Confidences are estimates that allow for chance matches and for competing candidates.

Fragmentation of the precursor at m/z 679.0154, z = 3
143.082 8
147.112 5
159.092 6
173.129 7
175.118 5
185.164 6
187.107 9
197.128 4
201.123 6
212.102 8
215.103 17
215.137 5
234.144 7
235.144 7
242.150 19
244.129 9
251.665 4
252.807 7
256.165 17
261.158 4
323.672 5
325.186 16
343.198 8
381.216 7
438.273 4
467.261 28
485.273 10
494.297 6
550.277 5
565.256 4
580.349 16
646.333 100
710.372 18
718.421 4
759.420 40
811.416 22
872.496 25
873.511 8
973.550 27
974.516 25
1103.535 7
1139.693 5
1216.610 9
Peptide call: VDYVDKVLEYTSELFSK
Confidence in the match: very high, 99%
Modified residues: none
Molecular formula: C94H143N19O31
Monoisotopic mass: 2034.0197 Da
Intensity explained: 19%
Bonds covered: 9 of 16
Protein: Vacuolar protein sorting-associated protein 35 (NEMVEDRAFT_v1g161846, A7RRD4)
Protein positions: 338-354
Organism: Nematostella vectensis
Measured neutral mass: 2034.024 Da
Order not shown by the fragments: V1-D2, Y3-V7, E9-Y10, S12-E13
Fragment assignments: 147.112 [y1] | 187.107 [a2] | 215.103 [b2] | 234.144 [y2] | 381.216 [y3] | 494.297 [y4] | 710.372 [y6] | 811.416 [y7] | 1103.535 [y9] | 1216.610 [y10]

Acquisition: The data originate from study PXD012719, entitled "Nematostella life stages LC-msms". Organism of origin: Nematostella vectensis. Protein cleavage by trypsin. Data were collected with HCD fragmentation on Q Exactive.